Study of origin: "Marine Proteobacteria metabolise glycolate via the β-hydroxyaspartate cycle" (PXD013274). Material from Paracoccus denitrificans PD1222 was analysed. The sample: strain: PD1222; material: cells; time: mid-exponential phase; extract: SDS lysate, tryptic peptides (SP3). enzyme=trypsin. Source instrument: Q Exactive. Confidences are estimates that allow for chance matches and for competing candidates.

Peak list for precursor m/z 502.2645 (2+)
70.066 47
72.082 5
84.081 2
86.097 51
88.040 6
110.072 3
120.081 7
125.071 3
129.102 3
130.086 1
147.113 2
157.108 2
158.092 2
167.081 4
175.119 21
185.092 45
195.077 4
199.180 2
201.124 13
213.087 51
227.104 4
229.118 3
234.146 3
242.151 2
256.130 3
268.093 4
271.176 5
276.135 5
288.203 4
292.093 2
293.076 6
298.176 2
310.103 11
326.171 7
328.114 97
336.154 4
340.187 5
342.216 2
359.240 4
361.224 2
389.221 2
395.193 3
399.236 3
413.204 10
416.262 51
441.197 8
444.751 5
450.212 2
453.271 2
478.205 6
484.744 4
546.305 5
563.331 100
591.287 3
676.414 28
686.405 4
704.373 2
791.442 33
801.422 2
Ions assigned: 175.119 y1 +R | 288.203 y2 +I | 359.240 y3 +A | 416.262 y4 +G | 563.331 y5 +F | 676.414 y6 +I | 791.442 y7 +D | 444.751 y8(2+) +P | 213.087 b2 +DP | 328.114 b3 +D | 441.197 b4 +I | 157.108 y1-H2O | 158.092 y1-NH3 | 271.176 y2-NH3 | 342.216 y3-NH3 | 399.236 y4-NH3 | 546.305 y5-NH3 | 195.077 b2-H2O | 310.103 b3-H2O | 88.040 a1 | 185.092 a2 | 413.204 a4 | 201.124 DI-CO internal | 229.118 DI internal | 242.151 GAI internal | 276.135 FGA internal | 326.171 PDI internal | 389.221 IFGA internal | 70.066 imm P | 86.097 imm L/I | 120.081 imm F
Proposed peptides:
1) DPDIFGAIR | almost certain
Modified residues: none
Molecular formula: C45H70N12O14
Intensity explained: 88%
Bond coverage: 8 of 8
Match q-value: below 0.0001
Protein: Serine hydroxymethyltransferase (glyA, A1B0I7)
Residues: 15-23
Taxon: Paracoccus denitrificans
Neutral mass: 1002.514 Da